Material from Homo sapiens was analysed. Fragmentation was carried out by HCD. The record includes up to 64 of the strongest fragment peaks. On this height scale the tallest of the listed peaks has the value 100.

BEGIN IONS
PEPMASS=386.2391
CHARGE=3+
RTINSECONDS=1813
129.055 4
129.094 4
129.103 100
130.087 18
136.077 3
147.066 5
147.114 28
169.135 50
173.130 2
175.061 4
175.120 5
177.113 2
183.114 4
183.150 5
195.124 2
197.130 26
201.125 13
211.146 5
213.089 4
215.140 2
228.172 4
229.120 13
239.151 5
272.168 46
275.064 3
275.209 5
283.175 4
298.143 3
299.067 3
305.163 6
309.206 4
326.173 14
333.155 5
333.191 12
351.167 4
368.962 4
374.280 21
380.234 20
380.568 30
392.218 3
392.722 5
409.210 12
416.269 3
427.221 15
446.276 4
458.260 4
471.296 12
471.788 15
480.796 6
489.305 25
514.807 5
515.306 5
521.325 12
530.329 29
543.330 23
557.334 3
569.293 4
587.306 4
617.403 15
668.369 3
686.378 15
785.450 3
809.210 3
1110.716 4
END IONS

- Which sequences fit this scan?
  PVETLKDVKK
Confidence: 0.99
Also possible: none

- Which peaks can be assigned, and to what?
  147.114 → y(1)
275.209 → y(2)
374.280 → y(3)
489.305 → y(4)
617.403 → y(5)
309.206 → y(5)(2+)
416.269 → y(7)(2+)
480.796 → y(8)(2+)
530.329 → y(9)(2+)
197.130 → b(2)
326.173 → b(3)
427.221 → b(4)
392.218 → b(7)(2+)
129.103 → y(1)-18
130.087 → y(1)-17
471.296 → y(4)-18
471.788 → y(8)-18(2+)
521.325 → y(9)-18(2+)
409.210 → b(4)-18
169.135 → a(2)
380.234 → parent-18(3+)
380.568 → parent-17(3+)
201.125 → VE-28 internal
215.140 → TL internal
228.172 → VK internal
229.120 → VE internal